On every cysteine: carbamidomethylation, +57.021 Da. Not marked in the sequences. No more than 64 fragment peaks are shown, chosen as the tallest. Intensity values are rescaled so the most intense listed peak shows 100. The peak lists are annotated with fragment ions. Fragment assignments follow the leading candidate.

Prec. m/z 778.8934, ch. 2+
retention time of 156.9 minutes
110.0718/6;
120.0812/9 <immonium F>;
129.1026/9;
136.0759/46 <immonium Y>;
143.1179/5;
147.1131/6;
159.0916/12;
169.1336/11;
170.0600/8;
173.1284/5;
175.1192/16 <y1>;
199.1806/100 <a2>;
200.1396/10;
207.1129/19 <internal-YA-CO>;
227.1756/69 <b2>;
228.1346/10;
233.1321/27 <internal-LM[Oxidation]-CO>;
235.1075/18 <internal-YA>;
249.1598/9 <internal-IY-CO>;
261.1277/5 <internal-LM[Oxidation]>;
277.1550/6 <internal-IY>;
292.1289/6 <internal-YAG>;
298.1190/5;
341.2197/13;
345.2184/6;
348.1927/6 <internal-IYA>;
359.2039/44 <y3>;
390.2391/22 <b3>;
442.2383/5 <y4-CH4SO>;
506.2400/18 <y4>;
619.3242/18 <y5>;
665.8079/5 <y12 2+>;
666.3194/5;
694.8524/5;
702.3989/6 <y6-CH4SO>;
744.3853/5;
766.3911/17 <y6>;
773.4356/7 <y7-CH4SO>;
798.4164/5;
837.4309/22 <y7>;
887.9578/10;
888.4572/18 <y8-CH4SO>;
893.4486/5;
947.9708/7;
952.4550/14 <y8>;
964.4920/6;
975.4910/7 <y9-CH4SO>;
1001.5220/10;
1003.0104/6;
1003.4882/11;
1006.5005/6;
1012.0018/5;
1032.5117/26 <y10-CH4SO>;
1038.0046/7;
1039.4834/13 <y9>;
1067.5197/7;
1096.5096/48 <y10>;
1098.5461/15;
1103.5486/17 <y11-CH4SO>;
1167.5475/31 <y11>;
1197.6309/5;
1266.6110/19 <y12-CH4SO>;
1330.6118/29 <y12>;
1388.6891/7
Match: LIYAGSDAFLM[Oxidation]PSR
Confidence in the match: high
Calculated mass: 1555.7705 Da; Error: +1.1 ppm; Bonds covered: 11 of 13; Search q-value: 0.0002; Observed mass: 1555.772 Da

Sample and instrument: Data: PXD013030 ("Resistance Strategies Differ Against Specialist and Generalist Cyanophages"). Recorded for this sample: organism: Synechococcus; treatment: cyanophage infection. Proteins were cut into peptides with trypsin. Fragment spectra were generated by HCD and measured on Q Exactive.